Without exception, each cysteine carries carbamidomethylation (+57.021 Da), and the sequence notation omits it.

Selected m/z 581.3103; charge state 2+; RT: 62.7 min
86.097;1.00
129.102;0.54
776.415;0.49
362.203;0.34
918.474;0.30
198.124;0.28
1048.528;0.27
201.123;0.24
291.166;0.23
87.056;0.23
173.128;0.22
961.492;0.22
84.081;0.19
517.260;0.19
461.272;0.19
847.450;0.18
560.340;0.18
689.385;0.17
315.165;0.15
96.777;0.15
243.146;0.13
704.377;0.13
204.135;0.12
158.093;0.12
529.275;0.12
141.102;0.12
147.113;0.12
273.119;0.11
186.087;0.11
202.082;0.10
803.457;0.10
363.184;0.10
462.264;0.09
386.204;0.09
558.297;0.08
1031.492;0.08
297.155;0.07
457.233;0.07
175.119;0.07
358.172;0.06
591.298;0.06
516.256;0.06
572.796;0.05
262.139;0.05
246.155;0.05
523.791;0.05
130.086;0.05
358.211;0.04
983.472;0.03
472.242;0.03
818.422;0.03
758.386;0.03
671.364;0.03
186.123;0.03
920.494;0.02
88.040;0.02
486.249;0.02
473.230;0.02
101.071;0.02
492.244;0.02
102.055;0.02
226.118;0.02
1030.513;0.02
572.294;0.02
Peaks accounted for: none
Peptide matches: unidentified
Observed mass: 1160.606 Da

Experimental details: Sample conditions: organism: Synechococcus; treatment: cyanophage infection. The proteins were cleaved with trypsin. For these measurements the instrument was Q Exactive and fragmentation was done by HCD.